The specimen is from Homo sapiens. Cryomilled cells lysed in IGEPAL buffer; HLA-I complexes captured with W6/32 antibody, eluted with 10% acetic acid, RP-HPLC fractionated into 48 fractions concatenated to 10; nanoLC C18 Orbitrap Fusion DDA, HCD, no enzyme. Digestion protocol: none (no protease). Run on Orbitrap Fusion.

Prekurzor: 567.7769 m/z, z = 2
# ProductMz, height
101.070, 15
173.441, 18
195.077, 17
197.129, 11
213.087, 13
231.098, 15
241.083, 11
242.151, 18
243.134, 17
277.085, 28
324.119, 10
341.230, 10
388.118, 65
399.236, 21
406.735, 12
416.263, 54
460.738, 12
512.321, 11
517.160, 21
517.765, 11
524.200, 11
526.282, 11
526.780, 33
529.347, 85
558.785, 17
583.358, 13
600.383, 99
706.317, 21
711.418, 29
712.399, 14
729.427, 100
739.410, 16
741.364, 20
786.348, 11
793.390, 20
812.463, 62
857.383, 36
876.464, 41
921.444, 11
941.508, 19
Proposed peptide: EEM[Oxidation]EALRQI [99%]
Elemental formula: C46H79N13O18S
Monoisotopic mass: 1133.5387 Da
Mass error: +0.5 ppm
Intensity explained: 74%
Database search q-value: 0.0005
Protein: Disks large homolog 5 (DLG5, Q8TDM6)
Position in protein: 472-480
Precursor neutral mass: 1133.539 Da
Residues whose order the peaks leave open: R7-I9
Peak annotations: 101.070: immonium Q | 231.098: a2 | 241.083: b2-H2O | 242.151: y2-H2O | 243.134: y2-NH3 | 277.085: int. EM[Oxidation] | 341.230: int. ALR | 388.118: b3-H2O | 399.236: y3-NH3 | 416.263: y3 | 512.321: y4-NH3 | 517.160: b4-H2O | 529.347: y4 | 583.358: y5-NH3 | 600.383: y5 | 711.418: y6-H2O | 712.399: y6-NH3 | 729.427: y6 | 812.463: y7-CH4SO | 857.383: b7-H2O | 876.464: y7 | 941.508: y8-CH4SO